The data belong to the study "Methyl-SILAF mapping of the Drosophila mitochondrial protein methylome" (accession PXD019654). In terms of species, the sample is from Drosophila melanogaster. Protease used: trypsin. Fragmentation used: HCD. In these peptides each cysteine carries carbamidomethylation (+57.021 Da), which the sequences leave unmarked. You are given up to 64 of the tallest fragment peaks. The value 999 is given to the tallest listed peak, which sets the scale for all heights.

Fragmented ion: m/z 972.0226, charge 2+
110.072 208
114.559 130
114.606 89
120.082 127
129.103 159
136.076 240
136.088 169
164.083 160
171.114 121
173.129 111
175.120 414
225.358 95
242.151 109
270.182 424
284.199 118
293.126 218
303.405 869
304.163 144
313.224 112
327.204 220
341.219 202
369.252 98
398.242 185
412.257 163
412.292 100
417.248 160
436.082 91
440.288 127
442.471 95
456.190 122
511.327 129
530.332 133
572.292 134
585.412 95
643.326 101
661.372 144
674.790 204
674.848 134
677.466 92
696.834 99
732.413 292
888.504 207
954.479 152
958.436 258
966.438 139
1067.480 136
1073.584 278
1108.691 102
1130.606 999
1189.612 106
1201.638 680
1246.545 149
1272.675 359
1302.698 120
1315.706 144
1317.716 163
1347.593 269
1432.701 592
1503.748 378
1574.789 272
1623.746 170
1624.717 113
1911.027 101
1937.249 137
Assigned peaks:
| m/z | ion |
|---|---|
| 1130.606 | y11 |
| 1201.638 | y12 |
| 1432.701 | y14 |
| 270.182 | b3 |
| 175.120 | y1 |
| 1503.748 | y15 |
| 1272.675 | y13 |
| 732.413 | y6 |
| 1073.584 | y10 |
| 1574.789 | y16 |
| 327.204 | internal-GVVA |
| 888.504 | y8 |
| 341.219 | internal-VVAA |
| 417.248 | y3 |
| 304.163 | y2 |
| 661.372 | y5 |
| 530.332 | y4 |
| 511.327 | b6 |
| 440.288 | b5 |
| 171.114 | b2 |
| 242.151 | internal-VAA |
| 412.292 | a5 |
| 369.252 | b4 |
Suggested sequence: LGVVAACAAGGQGVAMLIER
Certainty: high
PTMs: only the fixed ones
Calculated mass: 1942.0128 Da
Error: +9.2 ppm
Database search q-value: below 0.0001
Measured neutral mass: 1942.031 Da
Residues the ladder does not order: L1-G2, G11-Q12, G13-V14